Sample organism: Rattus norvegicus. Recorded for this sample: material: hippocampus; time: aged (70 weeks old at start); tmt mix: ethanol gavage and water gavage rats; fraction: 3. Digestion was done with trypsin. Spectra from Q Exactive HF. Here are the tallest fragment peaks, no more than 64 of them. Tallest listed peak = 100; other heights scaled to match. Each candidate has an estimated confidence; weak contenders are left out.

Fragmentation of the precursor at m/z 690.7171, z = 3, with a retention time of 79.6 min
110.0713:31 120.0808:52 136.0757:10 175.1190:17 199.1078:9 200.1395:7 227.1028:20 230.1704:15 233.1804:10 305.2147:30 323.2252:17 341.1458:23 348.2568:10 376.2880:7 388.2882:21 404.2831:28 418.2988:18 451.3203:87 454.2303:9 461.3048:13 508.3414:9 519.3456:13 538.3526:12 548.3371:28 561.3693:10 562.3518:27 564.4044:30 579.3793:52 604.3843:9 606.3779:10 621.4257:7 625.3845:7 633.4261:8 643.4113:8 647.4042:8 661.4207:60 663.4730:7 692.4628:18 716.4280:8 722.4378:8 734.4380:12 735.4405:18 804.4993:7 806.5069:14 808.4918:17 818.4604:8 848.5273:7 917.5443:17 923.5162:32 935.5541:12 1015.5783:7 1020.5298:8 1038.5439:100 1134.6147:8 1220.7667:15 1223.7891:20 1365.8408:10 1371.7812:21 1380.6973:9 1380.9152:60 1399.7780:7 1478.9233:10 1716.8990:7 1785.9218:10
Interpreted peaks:
451.3203: y1
579.3793: y2
692.4628: y3
806.5069: y4
935.5541: y5
404.2831: b1
461.3048: b2
548.3371: b3
661.4207: b4
808.4918: b5
923.5162: b6
1038.5439: b7
561.3693: y2-H2O
562.3518: y2-NH3
917.5443: y5-H2O
1015.5783: y6-NH3
643.4113: b4-H2O
1020.5298: b7-H2O
376.2880: a1
633.4261: a4
199.1078: internal PE-CO
227.1028: internal PE
341.1458: internal PEN
454.2303: internal PENL
120.0808: F immonium
305.2147: tag ion
Best match: (+304.21)-VGSLFDDPENLQK(+304.21)
Match probability: 0.99
Other possibilities: none
Modified residues: a TMTpro tag on the N-terminus and a TMTpro tag on K13
Molecular formula: C80[13C]14H150N18[15N]4O29
Monoisotopic mass: 2069.1290 Da
Mass error: +0.2 ppm
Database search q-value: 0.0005
Protein: Inositol polyphosphate-5-phosphatase A (Inpp5a, D3ZZX1)
Location: 19-31
Protein's organism: Rattus norvegicus